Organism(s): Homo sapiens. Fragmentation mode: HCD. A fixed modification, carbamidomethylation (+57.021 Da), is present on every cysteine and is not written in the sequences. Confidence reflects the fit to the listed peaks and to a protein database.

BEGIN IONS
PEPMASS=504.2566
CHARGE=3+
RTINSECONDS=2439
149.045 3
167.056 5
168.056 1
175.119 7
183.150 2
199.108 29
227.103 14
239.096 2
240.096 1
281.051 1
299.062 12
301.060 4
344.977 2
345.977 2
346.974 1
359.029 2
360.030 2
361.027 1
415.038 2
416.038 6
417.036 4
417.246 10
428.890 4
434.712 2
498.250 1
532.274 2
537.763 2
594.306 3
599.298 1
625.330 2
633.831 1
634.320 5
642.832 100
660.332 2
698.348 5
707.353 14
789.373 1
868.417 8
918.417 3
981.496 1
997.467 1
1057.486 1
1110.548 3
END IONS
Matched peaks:
642.832,y10++
199.108,a2
707.353,y11++
227.103,b2
417.246,y3
175.119,y1
698.348,y11-H2O++
634.320,y10-NH3++
428.890,y10+++
594.306,y9++
918.417,y7
660.332,y5
532.274,y4
625.330,int PLREE
537.763,y8++
633.831,y10-H2O++
498.250,p-H2O+++
1057.486,y8-NH3
789.373,y6
Possible sequences:
#1 PEPLREEQDLER | 0.99
Modified residues: none
Theoretical neutral mass: 1509.7423 Da
Error: +3.7 ppm
From protein: Uroporphyrinogen decarboxylase (UROD, P06132)
Position in protein: 109-120
Organism: Homo sapiens
Precursor neutral mass: 1509.748 Da